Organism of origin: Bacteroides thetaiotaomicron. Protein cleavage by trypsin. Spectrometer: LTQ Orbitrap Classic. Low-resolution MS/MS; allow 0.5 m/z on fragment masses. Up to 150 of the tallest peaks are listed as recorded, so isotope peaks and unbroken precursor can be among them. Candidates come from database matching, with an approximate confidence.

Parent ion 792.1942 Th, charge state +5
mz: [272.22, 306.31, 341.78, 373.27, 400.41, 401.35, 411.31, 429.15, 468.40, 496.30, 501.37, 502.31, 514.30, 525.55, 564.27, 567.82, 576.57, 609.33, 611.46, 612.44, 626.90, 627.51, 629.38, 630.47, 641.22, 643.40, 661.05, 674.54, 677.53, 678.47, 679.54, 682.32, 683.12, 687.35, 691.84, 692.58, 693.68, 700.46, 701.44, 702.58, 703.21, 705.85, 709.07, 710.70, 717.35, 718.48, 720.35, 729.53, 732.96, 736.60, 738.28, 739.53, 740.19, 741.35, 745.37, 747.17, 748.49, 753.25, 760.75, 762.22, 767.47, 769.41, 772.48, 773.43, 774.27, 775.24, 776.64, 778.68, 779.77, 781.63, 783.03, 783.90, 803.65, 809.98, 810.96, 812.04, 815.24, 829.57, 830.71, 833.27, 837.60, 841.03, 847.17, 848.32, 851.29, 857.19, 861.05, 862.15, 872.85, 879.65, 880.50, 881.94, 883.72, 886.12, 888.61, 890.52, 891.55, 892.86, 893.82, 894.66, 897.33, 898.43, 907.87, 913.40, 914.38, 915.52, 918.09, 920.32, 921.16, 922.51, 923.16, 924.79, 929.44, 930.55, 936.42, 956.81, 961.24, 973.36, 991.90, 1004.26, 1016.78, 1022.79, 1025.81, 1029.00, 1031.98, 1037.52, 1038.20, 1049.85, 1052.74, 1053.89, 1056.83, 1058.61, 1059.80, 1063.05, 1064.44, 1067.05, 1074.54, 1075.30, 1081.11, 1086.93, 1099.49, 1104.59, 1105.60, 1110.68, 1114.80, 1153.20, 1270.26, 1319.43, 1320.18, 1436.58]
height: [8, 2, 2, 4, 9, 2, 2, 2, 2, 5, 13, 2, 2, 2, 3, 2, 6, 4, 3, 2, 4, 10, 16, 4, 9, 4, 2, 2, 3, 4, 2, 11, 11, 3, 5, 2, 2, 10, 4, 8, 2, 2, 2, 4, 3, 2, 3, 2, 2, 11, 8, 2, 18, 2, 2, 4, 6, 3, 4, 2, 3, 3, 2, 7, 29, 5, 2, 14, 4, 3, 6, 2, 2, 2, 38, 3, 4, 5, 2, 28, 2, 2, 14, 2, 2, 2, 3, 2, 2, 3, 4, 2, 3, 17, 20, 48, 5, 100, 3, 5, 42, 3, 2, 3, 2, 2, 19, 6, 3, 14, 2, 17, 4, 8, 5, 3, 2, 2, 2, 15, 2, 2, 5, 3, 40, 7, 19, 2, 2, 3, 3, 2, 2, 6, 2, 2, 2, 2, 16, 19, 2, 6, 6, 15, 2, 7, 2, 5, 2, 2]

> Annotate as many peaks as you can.
y2 +PR at 272.22 | y4 +TQ at 501.37 | y5 +Q at 629.38 | y6 +A at 700.46 | y7 +F at 847.17 | b7 at 753.25 | b25³⁺ at 922.51 | y6-NH3 at 683.12 | b12²⁺ or y6-H2O at 682.32 | y4 isotope at 502.31 | y5 isotope at 630.47 | y6 isotope at 701.44 | y7 isotope at 848.32

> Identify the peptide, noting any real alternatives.
MLQPSPVERIPDGPTTPEVAYQMVKDETFAQTQPR 98%

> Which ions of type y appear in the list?
y2, y4, y5, y6 and y7.